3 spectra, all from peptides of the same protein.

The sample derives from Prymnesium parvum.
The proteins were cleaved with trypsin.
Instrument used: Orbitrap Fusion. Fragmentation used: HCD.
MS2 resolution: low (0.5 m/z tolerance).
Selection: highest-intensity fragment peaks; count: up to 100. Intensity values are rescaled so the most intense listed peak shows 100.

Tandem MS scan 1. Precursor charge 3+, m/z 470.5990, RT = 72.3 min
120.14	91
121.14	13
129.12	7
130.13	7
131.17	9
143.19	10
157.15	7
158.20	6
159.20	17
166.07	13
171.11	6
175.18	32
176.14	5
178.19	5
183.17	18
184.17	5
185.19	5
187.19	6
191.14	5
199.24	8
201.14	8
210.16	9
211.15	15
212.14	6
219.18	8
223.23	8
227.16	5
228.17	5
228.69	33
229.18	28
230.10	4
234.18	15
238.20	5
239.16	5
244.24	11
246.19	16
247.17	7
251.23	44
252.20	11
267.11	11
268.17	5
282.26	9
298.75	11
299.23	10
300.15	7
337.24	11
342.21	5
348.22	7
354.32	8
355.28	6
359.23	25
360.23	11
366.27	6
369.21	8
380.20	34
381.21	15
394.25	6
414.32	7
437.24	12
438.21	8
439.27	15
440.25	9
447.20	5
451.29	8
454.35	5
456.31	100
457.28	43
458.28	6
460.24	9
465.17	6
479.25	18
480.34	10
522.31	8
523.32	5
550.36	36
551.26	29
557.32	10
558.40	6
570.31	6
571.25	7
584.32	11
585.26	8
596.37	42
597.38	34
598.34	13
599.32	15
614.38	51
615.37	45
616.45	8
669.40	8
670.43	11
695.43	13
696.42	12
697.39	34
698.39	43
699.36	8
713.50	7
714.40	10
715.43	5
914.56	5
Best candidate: LHEVAFVGTPLAR
Est. probability: 99%
Peak annotations: {"y1": 175.18, "y2": 246.19, "y3": 359.23, "y4": 456.31, "y4++": 228.69, "y5": 557.32, "y6": 614.38, "y7": 713.50, "b2": 251.23, "b3": 380.20, "b4": 479.25, "b5": 550.36, "b6": 697.39, "y1-H2O": 157.15, "y2-H2O": 228.17, "y3-NH3": 342.21, "y4-NH3": 439.27, "y7-H2O": 695.43, "a2": 223.23, "imm. F": 120.14}

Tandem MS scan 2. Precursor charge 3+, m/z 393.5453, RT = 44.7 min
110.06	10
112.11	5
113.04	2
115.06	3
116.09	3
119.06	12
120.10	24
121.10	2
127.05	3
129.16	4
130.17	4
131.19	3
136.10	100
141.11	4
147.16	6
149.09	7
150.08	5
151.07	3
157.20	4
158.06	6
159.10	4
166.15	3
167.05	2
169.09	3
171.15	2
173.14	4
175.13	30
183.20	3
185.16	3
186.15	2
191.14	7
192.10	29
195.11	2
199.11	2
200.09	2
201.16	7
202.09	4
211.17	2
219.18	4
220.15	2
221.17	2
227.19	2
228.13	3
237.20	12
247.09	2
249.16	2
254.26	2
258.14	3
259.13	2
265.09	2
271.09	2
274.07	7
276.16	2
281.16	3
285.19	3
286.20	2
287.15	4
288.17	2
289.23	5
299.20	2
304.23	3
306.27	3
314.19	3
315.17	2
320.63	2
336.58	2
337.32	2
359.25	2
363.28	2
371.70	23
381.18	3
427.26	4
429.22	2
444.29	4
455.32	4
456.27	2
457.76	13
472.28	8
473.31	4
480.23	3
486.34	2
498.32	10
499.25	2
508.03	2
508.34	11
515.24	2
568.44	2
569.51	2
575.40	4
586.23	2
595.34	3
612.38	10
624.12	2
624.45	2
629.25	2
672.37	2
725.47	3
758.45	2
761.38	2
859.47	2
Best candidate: YTGDLNALRR
Est. probability: 99%
Peak annotations: {"y1": 175.13, "y3": 444.29, "y5": 629.25, "y6++": 371.70, "y8++": 457.76, "y9++": 508.34, "y4-NH3": 498.32, "y5-NH3": 612.38, "a2": 237.20, "imm. Y": 136.10, "y4-NH3 isotope": 499.25}

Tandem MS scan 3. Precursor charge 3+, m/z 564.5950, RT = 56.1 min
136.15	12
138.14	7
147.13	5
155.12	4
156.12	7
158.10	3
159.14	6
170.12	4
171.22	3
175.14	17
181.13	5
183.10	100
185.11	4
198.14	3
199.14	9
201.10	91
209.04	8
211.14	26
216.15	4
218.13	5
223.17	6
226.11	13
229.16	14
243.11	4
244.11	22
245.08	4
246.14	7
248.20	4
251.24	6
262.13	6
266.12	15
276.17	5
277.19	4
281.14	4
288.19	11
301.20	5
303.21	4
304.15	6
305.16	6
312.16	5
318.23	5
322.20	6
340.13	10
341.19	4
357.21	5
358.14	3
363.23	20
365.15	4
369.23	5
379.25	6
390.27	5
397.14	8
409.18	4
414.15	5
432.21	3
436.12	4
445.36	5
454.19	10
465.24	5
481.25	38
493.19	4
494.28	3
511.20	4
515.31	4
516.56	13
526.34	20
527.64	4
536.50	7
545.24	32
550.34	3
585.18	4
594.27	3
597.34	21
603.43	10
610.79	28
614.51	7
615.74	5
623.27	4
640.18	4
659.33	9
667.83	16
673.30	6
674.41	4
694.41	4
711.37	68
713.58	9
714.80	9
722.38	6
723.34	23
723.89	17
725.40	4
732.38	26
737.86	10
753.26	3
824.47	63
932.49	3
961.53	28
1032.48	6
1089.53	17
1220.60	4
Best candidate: EVENMGAHLNAYTSR
Est. probability: 99%
Peak annotations: {"y1": 175.14, "y2": 262.13, "y3": 363.23, "y4": 526.34, "y5": 597.34, "y6": 711.37, "y7": 824.47, "y8": 961.53, "y8++": 481.25, "y9": 1032.48, "y10": 1089.53, "y10++": 545.24, "y11": 1220.60, "y11++": 610.79, "y12++": 667.83, "y13++": 732.38, "b2": 229.16, "y1-NH3": 158.10, "y2-H2O": 244.11, "y13-H2O++": 723.34, "b2-H2O": 211.14, "b3-H2O": 340.13, "b4-H2O": 454.19, "a2": 201.10, "imm. Y": 136.15}

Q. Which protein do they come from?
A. Mitochondrial-processing peptidase subunit beta (AB1Y20_022992, A0AB34JEX8).

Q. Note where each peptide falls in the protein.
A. EVENMGAHLNAYTSR (90-104), LHEVAFVGTPLAR (165-177), YTGDLNALRR (446-455).

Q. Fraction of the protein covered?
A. Sequence coverage: 38/462 residues, 8%.